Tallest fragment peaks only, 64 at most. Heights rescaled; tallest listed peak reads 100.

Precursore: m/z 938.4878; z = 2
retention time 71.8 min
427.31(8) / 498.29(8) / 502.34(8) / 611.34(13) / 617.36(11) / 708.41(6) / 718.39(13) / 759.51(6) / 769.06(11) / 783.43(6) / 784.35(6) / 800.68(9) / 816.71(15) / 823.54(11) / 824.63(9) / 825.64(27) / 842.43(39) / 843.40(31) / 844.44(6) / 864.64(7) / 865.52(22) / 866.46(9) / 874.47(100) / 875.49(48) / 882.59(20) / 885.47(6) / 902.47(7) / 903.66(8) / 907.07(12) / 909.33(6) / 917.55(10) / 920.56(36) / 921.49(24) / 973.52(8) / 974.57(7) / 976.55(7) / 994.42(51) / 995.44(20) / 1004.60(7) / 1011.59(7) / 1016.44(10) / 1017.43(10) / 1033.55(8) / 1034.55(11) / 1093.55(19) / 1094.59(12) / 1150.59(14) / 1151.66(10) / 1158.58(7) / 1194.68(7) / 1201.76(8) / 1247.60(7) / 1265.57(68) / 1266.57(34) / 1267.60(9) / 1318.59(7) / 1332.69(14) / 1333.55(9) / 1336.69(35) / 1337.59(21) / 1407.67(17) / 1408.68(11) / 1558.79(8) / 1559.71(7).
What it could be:
  LIIEAAN(+0.98)GVEFTDAINGK, 0.98
Modified residues: deamidation on N7; Formula: C83H134N20O29; Error: -0.8 ppm; Share of listed intensity explained: 49%; Cleavages seen: 13 of 17; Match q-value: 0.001; Order not shown by the fragments: A14-I15, N16-K18
Annotated peaks:
- y5, 502.34
- y6, 617.36
- y7, 718.39
- y9, 994.42
- y10, 1093.55
- y11, 1150.59
- y12, 1265.57
- y13, 1336.69
- y14, 1407.67
- y15^2, 769.06
- y16^2, 825.64
- b6, 611.34
- b8, 783.43
- b9, 882.59
- b10, 1011.59
- b11, 1158.58
- b15, 1558.79
- y9-18, 976.55
- y12-18, 1247.60
- y13-18, 1318.59
- b7-18, 708.41
- y8 or b9-17, 865.52
- y9 13C, 995.44
- y10 13C, 1094.59
- y11 13C, 1151.66
- y12 13C, 1266.57
- y13 13C, 1337.59
- y14 13C, 1408.68
- b15 13C, 1559.71

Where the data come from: enzyme=trypsin. How were the spectra acquired? On LTQ Orbitrap Velos, using CID. Fragment tolerance: 0.5 m/z.